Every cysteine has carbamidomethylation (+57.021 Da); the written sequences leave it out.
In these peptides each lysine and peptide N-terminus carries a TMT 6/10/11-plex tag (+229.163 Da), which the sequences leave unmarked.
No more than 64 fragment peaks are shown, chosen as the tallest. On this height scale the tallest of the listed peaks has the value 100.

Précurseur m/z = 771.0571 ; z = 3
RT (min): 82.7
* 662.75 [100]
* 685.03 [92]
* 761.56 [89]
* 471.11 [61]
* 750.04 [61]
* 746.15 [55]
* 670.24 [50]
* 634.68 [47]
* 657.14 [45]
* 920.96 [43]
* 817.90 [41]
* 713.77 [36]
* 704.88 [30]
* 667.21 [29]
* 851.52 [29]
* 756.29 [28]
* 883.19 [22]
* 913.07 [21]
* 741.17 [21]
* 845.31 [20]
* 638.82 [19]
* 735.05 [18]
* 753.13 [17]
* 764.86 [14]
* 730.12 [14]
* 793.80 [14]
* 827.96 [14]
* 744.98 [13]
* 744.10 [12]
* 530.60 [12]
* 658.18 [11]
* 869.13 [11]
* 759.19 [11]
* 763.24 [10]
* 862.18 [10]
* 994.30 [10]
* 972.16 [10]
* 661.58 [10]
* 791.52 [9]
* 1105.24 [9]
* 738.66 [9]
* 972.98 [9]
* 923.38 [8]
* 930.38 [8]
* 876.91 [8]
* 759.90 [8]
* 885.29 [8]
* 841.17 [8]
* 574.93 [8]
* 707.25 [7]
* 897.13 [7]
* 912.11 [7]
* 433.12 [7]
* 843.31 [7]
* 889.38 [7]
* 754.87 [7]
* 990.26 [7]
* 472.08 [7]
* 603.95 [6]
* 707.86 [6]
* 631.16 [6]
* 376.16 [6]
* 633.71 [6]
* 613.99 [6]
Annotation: 471.11 y4 | 657.14 y5 +W | 885.29 y7 +ID | 603.95 y10^2+ +YAS | 913.07 y15^2+ | 763.24 b4 | 634.68 b8^2+ | 670.24 b9^2+ +A | 713.77 b10^2+ +S | 827.96 b12^2+ +ID | 920.96 b13^2+ +W | 704.88 b10-H2O^2+ | 761.56 b11-H2O^2+ | 912.11 b13-H2O^2+ | 661.58 y11^2+ or b9-H2O^2+ | 472.08 y4 iso1 | 658.18 y5 iso1
Top candidate: QELYVQDYASIDWPAQR [near certain]
Modifications: only the fixed ones; Elemental formula: C102[13C]4H156N25[15N]O32; Theoretical neutral mass: 2310.1484 Da; Precursor mass error: +0.5 ppm; Intensity explained: 37%; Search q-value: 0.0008; Protein: Lanosterol synthase (Lss, Q8BLN5); Location: 262-278; Residues the ladder does not order: Q1-E2, L3-Y4, V5-D7, I11-D12, P14-R17

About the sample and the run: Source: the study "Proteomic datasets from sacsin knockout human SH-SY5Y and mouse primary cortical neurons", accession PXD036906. Species of origin: Mus musculus. Protease for the digest: trypsin. For these spectra the fragmentation method was CID. Fragments were measured at unit resolution, so match them within 0.5 m/z.